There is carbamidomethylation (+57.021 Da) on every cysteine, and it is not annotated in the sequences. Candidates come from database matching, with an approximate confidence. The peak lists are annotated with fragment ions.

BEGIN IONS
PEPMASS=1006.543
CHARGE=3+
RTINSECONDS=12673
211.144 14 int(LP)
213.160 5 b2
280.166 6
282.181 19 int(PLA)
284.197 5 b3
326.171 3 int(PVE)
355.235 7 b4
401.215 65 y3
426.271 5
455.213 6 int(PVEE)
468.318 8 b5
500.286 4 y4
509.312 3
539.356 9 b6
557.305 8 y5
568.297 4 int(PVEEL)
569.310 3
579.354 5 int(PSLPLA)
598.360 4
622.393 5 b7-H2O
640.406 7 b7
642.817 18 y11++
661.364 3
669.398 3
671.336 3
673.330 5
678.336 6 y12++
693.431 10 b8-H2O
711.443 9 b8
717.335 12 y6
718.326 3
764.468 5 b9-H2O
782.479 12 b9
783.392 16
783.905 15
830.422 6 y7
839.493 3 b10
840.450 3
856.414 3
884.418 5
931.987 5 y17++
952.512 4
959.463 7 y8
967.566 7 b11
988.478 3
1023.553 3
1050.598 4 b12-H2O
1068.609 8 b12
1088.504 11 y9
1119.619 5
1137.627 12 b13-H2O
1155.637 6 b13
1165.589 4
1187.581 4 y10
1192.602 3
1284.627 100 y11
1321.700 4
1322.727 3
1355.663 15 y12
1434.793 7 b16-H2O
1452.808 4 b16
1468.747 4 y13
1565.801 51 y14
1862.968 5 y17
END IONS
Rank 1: LVAALATAAGQTSPSLPLAPVEELCGVPER
Posterior probability: 99%
Other contenders: none found
Share of listed intensity explained: 82% | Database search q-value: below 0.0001 | Neutral mass: 3016.607 Da

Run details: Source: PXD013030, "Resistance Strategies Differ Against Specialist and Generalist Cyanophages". Recorded for this sample: organism: Synechococcus; treatment: cyanophage infection. The digest was prepared with trypsin. Precursors were fragmented using HCD; instrument: Q Exactive.